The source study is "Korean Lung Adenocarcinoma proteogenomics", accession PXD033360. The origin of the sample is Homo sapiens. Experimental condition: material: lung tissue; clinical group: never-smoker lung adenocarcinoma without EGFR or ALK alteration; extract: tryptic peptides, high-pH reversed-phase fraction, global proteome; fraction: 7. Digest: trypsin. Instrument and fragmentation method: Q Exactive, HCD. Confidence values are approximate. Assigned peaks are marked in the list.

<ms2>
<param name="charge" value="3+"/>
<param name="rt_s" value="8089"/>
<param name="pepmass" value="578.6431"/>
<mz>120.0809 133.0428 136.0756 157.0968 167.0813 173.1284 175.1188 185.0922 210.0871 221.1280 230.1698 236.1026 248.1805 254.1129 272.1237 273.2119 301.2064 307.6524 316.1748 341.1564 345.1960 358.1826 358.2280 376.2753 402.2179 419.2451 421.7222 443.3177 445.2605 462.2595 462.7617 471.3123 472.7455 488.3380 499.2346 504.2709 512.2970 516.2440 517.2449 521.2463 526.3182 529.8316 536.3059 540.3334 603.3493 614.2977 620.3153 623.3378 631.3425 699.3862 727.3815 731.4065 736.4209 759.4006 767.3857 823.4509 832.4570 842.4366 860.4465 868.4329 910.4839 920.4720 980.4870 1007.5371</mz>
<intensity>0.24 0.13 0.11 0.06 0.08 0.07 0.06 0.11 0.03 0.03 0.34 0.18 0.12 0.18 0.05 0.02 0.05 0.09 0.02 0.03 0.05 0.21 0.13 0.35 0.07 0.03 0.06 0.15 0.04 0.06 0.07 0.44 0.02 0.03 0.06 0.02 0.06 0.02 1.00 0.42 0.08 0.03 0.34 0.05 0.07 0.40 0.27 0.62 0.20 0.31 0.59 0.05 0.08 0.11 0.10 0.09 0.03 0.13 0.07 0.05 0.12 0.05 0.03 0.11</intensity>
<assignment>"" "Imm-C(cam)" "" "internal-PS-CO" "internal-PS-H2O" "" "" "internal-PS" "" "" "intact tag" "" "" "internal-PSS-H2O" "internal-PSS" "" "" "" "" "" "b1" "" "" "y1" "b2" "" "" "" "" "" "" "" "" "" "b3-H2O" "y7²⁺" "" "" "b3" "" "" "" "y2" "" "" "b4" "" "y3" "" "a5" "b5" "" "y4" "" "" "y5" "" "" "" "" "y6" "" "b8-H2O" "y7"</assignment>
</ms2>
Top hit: (+229.16)-DGDPLPSSLSC(+57.02)K(+229.16)
Reliability: very strong, 99%
Next best: none found
PTMs: a TMT 6/10/11-plex tag on the N-terminus, carbamidomethylation on C11 and a TMT 6/10/11-plex tag on K12 | Error: +0.2 ppm | Order taken from the database: none